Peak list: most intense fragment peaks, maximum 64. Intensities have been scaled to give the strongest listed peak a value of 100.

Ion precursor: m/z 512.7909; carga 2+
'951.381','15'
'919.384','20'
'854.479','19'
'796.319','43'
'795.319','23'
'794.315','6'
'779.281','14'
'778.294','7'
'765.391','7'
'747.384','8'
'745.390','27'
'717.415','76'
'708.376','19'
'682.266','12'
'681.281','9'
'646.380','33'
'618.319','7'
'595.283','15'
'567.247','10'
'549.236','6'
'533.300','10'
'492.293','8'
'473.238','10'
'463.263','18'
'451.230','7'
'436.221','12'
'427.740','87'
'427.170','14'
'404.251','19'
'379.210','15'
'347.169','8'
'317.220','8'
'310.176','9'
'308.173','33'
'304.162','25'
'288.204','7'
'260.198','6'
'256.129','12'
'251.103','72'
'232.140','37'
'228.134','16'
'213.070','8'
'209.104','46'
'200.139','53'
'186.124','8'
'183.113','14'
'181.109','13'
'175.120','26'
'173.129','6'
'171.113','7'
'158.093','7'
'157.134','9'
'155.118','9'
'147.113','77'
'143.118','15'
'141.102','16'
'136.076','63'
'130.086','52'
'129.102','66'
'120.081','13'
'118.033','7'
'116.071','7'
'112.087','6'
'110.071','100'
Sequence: VAHALESGLK, 0.99
Modified residues: none
Calculated mass: 1023.5713 Da
Mass error: -3.9 ppm
Stretches of unproven order: none
Identified fragments: 147.113 y1 | 260.198 y2 | 317.220 y3 | 404.251 y4 | 533.300 y5 | 646.380 y6 | 717.415 y7 | 854.479 y8 | 427.740 y8^2+ | 463.263 y9^2+ | 171.113 b2 | 308.173 b3 | 379.210 b4 | 492.293 b5 | 708.376 b7 | 765.391 b8 | 129.102 y1-H2O | 130.086 y1-NH3 | 747.384 b8-H2O | 143.118 a2 | 181.109 int AH-CO | 209.104 int AH | 451.230 int HALE | 110.071 imm(H)

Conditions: Sample origin: Bombyx mori. The sample: material: whole animal; time: egg, freshly laid (white); stage: egg. The peptides result from digestion with trypsin. Acquired on Orbitrap Exploris 480 with HCD.